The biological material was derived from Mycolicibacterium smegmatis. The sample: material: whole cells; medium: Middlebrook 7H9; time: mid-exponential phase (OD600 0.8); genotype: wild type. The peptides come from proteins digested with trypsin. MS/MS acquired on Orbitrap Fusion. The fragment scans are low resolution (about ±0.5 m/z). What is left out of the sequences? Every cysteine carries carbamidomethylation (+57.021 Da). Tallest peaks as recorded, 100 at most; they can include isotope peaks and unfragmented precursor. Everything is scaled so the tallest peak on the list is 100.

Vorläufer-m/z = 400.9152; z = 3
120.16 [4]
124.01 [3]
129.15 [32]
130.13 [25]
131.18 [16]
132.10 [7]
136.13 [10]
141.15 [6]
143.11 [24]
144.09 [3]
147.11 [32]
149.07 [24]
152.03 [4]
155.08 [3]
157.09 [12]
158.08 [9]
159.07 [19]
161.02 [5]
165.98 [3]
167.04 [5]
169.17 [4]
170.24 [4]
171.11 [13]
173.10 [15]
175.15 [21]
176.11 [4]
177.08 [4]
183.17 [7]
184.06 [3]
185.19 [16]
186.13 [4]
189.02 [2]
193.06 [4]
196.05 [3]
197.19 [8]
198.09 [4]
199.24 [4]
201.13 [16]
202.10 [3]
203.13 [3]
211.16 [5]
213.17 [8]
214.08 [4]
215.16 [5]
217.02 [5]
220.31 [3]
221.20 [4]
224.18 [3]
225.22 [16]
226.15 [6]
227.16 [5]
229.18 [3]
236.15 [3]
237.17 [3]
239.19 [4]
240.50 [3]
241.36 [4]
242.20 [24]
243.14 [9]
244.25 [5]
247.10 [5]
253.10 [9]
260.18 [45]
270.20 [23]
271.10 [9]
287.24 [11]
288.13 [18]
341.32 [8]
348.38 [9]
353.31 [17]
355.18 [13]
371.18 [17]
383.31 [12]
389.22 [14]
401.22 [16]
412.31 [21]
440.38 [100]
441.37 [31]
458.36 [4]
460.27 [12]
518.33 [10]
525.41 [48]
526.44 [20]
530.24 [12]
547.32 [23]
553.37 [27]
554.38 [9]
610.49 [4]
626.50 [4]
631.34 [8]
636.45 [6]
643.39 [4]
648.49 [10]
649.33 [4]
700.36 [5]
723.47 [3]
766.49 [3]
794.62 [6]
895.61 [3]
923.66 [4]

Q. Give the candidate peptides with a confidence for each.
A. RLLGLTSAELK (confident)

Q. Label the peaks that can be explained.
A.
129.15 a1 or y1-H2O
147.11 y1
242.20 a2 or y2-H2O
260.18 y2
270.20 b2
371.18 b7++ or y3-H2O
383.31 b3
389.22 y3
412.31 a4
440.38 b4
441.37 b4 M+1
460.27 y4
530.24 y5-NH3
547.32 y5
553.37 b5
554.38 b5 M+1
631.34 y6-NH3
636.45 b6-H2O
648.49 y6
649.33 y6 M+1
723.47 b7-H2O